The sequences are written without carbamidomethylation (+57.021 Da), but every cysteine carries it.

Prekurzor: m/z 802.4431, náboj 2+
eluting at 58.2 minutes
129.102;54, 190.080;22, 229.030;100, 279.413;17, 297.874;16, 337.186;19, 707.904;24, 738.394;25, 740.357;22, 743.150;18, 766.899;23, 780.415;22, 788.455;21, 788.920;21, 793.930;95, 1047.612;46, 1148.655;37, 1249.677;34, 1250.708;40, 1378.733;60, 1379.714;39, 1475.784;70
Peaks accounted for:
190.080	y2
1047.612	y10
1148.655	y11
1249.677	y12
1378.733	y13
1475.784	y14
738.394	y14²⁺
707.904	b13²⁺
337.186	b3-H2O
793.930	precursor-NH3²⁺
Plausible peptides:
1) KPETTYAVRLAALNG (confidence 0.90)
Elemental formula: C71H118N20O22 | Calculated monoisotopic mass: 1602.8730 Da | Species: Homo sapiens | Precursor neutral mass: 1602.872 Da | Residues whose order the peaks leave open: Y6-L13, N14-G15

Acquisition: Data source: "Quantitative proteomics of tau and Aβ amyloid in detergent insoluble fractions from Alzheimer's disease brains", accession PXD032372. The sample analysed here came from Homo sapiens. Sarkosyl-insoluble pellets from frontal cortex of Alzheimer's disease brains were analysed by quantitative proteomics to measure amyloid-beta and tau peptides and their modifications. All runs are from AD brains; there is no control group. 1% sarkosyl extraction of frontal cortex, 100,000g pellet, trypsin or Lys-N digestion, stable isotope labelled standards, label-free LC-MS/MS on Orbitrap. Experimental condition: material: frontal cortex; clinical group: Alzheimer's disease. The protein sample was treated with Lys-N for digestion. The spectra come from Orbitrap Eclipse, and fragmentation was by HCD.